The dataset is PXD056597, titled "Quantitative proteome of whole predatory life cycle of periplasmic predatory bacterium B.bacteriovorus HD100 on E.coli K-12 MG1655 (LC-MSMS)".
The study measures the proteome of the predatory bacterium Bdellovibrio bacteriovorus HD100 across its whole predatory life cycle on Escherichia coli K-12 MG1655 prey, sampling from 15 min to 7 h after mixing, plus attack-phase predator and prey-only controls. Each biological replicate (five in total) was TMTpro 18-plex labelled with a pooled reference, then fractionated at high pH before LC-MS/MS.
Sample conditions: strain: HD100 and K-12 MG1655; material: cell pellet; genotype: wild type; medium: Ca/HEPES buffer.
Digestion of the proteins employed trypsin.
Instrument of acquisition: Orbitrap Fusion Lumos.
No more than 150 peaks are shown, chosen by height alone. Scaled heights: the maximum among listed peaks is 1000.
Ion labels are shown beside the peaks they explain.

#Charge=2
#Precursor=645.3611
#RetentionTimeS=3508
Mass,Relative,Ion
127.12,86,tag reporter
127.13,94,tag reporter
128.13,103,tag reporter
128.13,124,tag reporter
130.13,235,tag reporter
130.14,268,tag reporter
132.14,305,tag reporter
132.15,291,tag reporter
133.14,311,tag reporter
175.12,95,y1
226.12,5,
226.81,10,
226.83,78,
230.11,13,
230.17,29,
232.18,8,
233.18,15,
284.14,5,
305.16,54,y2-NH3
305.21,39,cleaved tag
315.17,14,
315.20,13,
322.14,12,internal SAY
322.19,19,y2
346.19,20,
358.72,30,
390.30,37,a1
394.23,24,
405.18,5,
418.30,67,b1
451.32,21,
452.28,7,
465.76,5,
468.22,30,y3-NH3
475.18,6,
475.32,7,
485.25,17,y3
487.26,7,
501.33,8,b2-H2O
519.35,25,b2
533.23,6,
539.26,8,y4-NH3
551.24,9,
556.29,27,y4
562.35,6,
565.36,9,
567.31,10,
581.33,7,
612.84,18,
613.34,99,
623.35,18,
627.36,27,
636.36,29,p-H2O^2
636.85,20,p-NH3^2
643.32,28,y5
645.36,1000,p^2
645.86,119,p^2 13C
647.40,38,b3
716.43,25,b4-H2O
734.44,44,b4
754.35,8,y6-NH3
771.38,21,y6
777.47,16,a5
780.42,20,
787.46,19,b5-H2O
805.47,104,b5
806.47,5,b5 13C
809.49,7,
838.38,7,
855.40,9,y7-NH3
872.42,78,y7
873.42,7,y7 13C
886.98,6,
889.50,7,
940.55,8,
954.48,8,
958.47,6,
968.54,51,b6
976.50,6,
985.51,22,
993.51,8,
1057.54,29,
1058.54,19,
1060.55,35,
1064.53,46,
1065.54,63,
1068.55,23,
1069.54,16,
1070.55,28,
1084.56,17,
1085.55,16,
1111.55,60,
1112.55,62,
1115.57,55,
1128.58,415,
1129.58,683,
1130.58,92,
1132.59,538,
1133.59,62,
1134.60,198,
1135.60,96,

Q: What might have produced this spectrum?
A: (+304.21)-LTQSAYFR
ID confidence: 0.99